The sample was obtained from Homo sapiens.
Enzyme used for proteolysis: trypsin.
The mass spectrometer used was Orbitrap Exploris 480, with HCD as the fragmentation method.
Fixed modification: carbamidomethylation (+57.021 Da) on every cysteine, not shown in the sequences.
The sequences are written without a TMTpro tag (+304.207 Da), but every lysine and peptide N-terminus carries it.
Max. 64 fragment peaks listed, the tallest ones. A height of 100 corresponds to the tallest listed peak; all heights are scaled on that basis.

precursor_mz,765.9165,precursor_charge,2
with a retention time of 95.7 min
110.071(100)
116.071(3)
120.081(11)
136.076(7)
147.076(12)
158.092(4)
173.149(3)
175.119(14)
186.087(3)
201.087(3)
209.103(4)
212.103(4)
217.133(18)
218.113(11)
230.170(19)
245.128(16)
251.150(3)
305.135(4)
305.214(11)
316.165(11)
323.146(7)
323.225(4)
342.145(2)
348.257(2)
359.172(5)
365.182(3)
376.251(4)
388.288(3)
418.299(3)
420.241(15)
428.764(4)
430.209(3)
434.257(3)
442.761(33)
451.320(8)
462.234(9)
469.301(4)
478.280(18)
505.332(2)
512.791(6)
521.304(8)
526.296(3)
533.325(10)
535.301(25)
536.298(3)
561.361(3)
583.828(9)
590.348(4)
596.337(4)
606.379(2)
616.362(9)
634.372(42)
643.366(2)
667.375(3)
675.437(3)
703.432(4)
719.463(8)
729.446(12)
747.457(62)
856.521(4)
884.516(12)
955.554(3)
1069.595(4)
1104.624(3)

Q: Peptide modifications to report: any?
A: The answer is no.

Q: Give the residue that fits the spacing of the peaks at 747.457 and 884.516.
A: The distance between the peaks is 137.059, which fits the residue mass of histidine (H), 137.059.

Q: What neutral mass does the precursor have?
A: (m/z − 1.00728) × 2 = 1529.818 Da.

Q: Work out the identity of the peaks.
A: y1 (147.076); y2 (218.113); y3 (365.182); y4 (462.234); b1 (420.241); b2 (533.325); b3 (634.372); b4 (747.457); b5 (884.516); b5²⁺ (442.761); b6 (955.554); b6²⁺ (478.280); b7 (1069.595); b7²⁺ (535.301); b8²⁺ (583.828); y2-NH3 (201.087); b3-H2O (616.362); b4-H2O (729.446); b7-H2O²⁺ (526.296); a2 (505.332); a3 (606.379); a4 (719.463); a5 (856.521); internal-AN-CO (158.092); internal-AN (186.087); internal-HA (209.103); internal-NP (212.103); internal-PF-CO (217.133); internal-PF (245.128); internal-IH (251.150); internal-PFA (316.165); internal-HAN (323.146); internal-NPF (359.172); internal-ANPF (430.209); H immonium (110.071); F immonium (120.081); whole tag (305.214)

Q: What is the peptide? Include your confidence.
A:
#1 DITIHANPFAQ - 99%

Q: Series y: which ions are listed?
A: y1, y2, y3 and y4.

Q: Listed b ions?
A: b1, b2, b3, b4, b5, b6, b7 and b8.

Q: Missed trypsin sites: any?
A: Zero.